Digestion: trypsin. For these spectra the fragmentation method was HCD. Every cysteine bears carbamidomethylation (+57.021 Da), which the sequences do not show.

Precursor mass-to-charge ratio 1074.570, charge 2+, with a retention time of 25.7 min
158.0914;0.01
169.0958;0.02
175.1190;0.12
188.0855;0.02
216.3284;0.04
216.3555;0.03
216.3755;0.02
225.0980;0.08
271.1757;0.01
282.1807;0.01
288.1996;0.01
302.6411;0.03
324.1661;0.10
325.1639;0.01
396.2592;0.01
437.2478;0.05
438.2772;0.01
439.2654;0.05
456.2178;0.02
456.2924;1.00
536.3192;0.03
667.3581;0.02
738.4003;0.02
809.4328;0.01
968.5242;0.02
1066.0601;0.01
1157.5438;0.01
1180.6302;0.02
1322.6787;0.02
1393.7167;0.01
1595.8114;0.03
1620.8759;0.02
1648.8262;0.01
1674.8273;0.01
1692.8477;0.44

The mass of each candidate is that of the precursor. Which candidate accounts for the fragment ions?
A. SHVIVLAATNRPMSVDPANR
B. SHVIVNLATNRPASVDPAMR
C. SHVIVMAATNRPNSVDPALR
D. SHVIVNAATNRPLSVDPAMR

SHVIVMAATNRPNSVDPALR, listed as C. Matches (b and y ions) = 5 for A, 5 for B, 13 for C and 5 for D.

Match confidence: 99%
Annotation:
mz,ion
158.09,y1-NH3
169.10,internal PA
175.12,y1
225.10,b2
271.18,y2-NH3
282.18,internal PAL
288.20,y2
324.17,b3
437.25,b4
439.27,y4-NH3
456.29,y4
536.32,b5
667.36,b6
738.40,b7
809.43,b8
968.52,y9
1066.06,prec-NH3²⁺
1180.63,b11
1322.68,y12-NH3
1393.72,y13-NH3
1674.83,b16-H2O
1692.85,b16